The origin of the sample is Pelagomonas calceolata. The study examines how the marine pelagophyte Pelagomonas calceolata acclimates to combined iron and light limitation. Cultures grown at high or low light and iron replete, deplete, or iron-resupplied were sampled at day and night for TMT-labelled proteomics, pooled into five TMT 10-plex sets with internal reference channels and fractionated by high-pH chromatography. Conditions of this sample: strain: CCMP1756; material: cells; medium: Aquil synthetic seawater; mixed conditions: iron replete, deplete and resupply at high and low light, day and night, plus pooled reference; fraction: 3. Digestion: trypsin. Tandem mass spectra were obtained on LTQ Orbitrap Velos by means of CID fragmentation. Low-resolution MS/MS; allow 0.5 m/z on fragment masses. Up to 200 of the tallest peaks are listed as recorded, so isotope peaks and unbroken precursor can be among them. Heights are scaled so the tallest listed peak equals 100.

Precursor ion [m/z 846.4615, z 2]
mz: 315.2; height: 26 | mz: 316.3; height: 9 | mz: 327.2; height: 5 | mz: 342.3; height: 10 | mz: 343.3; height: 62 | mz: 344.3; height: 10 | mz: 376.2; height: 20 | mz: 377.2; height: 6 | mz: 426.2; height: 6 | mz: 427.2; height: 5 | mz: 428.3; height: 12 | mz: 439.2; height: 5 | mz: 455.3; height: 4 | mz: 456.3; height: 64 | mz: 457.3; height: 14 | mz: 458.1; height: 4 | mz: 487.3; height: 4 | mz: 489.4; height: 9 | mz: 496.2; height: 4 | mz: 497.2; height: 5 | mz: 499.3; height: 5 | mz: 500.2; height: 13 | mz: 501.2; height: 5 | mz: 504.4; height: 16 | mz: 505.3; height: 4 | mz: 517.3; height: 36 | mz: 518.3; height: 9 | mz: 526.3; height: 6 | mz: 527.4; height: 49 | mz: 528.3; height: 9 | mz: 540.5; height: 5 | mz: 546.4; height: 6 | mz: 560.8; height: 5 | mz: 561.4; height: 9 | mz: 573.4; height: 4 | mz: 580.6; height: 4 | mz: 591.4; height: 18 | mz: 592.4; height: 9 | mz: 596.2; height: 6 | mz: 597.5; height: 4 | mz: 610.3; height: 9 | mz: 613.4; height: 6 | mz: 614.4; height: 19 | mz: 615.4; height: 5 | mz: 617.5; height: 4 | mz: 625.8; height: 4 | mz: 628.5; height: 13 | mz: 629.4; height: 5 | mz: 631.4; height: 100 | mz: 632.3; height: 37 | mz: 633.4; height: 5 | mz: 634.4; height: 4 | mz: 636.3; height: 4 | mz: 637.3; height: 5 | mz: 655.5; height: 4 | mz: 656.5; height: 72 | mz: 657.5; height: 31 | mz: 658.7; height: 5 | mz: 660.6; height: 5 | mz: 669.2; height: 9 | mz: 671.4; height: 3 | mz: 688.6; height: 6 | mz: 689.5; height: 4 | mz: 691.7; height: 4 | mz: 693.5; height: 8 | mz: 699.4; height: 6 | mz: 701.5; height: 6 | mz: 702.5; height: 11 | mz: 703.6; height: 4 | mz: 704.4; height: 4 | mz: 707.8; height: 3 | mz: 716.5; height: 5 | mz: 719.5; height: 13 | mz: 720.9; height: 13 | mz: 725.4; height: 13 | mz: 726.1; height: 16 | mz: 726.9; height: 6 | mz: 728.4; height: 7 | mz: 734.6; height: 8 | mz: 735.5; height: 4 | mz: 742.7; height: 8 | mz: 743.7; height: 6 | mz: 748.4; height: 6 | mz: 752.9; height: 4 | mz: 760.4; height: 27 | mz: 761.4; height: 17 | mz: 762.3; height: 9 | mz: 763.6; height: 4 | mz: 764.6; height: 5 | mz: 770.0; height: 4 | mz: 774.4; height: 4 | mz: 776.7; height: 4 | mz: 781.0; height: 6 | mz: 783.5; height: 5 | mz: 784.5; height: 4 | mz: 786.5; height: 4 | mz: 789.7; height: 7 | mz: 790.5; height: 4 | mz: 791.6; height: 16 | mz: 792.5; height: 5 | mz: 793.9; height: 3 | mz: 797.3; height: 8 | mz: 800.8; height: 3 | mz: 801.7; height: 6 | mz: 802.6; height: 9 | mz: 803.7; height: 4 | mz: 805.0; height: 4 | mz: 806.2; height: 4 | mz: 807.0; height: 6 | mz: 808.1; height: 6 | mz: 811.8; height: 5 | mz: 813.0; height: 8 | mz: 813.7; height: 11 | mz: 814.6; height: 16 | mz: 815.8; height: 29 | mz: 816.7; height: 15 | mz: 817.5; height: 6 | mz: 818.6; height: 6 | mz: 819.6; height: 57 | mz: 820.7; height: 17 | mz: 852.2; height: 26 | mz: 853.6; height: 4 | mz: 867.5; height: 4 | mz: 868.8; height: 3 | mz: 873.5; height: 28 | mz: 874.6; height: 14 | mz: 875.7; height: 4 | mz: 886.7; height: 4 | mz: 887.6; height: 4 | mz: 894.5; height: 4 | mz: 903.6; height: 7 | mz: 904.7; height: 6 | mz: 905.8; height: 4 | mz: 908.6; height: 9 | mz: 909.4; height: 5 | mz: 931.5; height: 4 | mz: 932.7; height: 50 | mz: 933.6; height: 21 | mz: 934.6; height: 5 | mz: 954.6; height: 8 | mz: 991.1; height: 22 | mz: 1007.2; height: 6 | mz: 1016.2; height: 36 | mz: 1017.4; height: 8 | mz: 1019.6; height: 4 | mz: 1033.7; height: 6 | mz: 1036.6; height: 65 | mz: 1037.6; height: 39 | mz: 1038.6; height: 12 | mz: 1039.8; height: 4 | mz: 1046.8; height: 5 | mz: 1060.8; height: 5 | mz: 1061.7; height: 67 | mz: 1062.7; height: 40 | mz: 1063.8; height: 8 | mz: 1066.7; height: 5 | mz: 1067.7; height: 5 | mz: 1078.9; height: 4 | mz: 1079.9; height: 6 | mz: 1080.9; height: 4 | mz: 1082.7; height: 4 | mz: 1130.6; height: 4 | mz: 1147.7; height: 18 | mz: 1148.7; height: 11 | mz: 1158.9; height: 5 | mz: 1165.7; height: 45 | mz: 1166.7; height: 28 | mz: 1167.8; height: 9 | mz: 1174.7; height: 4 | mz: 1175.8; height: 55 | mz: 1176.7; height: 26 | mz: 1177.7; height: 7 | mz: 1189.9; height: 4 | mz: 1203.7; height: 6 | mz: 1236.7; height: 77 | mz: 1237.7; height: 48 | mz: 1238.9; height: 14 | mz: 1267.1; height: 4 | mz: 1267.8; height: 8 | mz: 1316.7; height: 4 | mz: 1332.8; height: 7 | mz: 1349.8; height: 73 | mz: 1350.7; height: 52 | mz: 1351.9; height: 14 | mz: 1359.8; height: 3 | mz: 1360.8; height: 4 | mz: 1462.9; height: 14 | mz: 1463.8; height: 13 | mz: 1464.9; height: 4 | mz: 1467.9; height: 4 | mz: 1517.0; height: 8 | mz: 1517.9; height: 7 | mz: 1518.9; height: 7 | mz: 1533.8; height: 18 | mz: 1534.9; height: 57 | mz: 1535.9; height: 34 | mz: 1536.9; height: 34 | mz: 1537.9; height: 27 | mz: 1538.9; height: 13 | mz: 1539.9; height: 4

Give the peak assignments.
mz,ion
517.3,y5+
631.4,y6+
760.4,y7+
873.5,y8+
1036.6,y9+
1165.7,y10+
1236.7,y11+
1349.8,y12+
343.3,b1+
456.3,b2+
527.4,b3+
656.5,b4+
819.6,b5+
932.7,b6+
1061.7,b7+
1175.8,b8+
1359.8,b10+
613.4,y6-H2O+
614.4,y6-NH3+
1019.6,y9-NH3+
628.5,a4+
791.6,a5+
315.2,y3-H2O+ or a1+
428.3,a2+ or y8-H2O++
457.3,b2+ 13C
518.3,y5+ 13C
528.3,b3+ 13C
615.4,y6-NH3+ 13C
632.3,y6+ 13C
657.5,b4+ 13C
761.4,y7+ 13C
820.7,b5+ 13C
874.6,y8+ 13C
933.6,b6+ 13C
1037.6,y9+ 13C
1062.7,b7+ 13C
1166.7,y10+ 13C
1176.7,b8+ 13C
1237.7,y11+ 13C
1350.7,y12+ 13C

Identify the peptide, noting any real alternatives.
(+229.16)-LLAEYLENPSGTR (0.99)